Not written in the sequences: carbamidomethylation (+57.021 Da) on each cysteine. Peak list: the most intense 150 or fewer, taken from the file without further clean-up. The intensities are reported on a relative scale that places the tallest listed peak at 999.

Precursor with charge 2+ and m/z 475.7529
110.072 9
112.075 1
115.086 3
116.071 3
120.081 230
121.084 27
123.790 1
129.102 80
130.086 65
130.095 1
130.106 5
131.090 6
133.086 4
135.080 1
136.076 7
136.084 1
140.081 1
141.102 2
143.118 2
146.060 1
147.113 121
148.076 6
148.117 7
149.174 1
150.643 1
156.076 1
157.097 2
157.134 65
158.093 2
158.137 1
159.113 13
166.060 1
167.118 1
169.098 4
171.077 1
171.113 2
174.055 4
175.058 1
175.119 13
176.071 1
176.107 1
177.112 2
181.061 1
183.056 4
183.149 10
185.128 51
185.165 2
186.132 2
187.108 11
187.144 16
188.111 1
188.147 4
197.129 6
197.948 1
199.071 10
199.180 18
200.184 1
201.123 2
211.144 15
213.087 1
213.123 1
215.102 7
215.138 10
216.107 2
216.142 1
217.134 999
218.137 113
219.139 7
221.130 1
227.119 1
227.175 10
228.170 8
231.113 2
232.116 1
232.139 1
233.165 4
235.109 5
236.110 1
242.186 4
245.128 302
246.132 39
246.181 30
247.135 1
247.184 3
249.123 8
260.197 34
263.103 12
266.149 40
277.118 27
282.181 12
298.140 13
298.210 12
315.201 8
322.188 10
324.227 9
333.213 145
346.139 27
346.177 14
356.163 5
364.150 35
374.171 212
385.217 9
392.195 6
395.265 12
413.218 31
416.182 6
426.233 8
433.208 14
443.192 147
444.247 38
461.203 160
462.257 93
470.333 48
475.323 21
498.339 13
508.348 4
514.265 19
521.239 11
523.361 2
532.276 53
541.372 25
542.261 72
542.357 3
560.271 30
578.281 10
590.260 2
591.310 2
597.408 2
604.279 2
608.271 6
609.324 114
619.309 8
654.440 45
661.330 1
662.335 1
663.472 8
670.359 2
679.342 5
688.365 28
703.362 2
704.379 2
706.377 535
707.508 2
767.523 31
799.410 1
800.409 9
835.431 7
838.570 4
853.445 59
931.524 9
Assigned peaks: a2 (217.134); y6 (706.377); b2 (245.128); imm(F) (120.081); internal PFE (374.171); internal PFES (461.203); y3 (333.213); y1 (147.113); y5 (609.324); a2 M+1 (218.137); y4 (462.257); y1-H2O (129.102); y1-NH3 (130.086); y7 (853.445); b2 M+1 (246.132); y4-H2O (444.247); internal FES (364.150); y2 (246.181); internal PFESV (560.271); y6-H2O (688.365); imm(F) M+1 (121.084); internal FES-H2O (346.139); internal FE (277.118); internal SV-CO (159.113); internal FPFE (521.239); internal SV (187.108); internal FE-CO (249.123); y2-H2O (228.170); y3-H2O (315.201); y7-H2O (835.431); a2 M+2 (219.139); y1 M+1 (148.117); internal FPF (392.195); y1-NH3 M+1 (131.090); y1-H2O M+1 (130.106); internal PFE-H2O (356.163); internal SV-H2O (169.098); y2 M+1 (247.184); y5-H2O (591.310); internal SV M+1 (188.111); b2-H2O (227.119); b2 M+2 (247.135)
Plausible peptides:
- PFPFESVK: 99%
Mods: none
Calculated mass: 949.4909 Da
Precursor error: +0.3 ppm
Intensity explained: 76%
Observed mass: 949.491 Da
Order not fixed by the main ion series: none

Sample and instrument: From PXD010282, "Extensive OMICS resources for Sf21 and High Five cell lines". The study covers Spodoptera frugiperda and Trichoplusia ni. Recorded for this sample: strain: Sf21; material: cells; extract: tryptic peptides, high pH reversed-phase prefractionated; method: MaxQuant Andromeda peak list, HCD FTMS. Proteolysis was carried out with trypsin. Charge deconvolution was applied to those fragments whose charge was readable.